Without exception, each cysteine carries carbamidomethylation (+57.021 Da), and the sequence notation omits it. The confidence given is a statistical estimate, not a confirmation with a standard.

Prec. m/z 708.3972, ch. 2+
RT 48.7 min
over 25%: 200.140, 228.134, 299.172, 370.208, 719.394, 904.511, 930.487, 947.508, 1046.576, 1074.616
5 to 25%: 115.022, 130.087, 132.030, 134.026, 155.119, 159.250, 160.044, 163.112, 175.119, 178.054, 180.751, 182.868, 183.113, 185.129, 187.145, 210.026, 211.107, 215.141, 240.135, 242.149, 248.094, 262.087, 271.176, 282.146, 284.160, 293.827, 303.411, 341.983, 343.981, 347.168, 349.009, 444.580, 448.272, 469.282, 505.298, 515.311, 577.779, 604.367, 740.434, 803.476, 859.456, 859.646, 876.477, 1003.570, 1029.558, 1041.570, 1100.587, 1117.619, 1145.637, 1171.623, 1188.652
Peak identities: y4 = 448.272; y5 +G = 505.298; y6 +V = 604.367; y7 +D = 719.394; y8 +R(+0.98) = 876.477; y9 +A = 947.508; y10 +V = 1046.576; y11 +A = 1117.619; y12 +A = 1188.652; b2 +NL = 228.134; b3 +A = 299.172; b4 +A = 370.208; b5 +V = 469.282; y1-NH3 = 130.087; y8-NH3 = 859.456; y9-NH3 = 930.487; y10-NH3 = 1029.558; y11-NH3 = 1100.587; y12-NH3 = 1171.623; b2-NH3 = 211.107; b3-NH3 = 282.146; a2 = 200.140; a3 = 271.176; int LA = 185.129; int AAV = 242.149
First choice: NLAAVAR(+0.98)DVGSTIK [probable]
PTMs: citrullination on R7
Elemental formula: C60H106N18O21
Mass error: +1.3 ppm
Explained intensity: 61%
Bonds covered: 9 of 13
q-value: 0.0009
Precursor neutral mass: 1414.780 Da
Order taken from the database: N1-L2, S11-K14

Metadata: Proteins were proteolysed with trypsin. MS instrument: Q Exactive | fragmentation: HCD.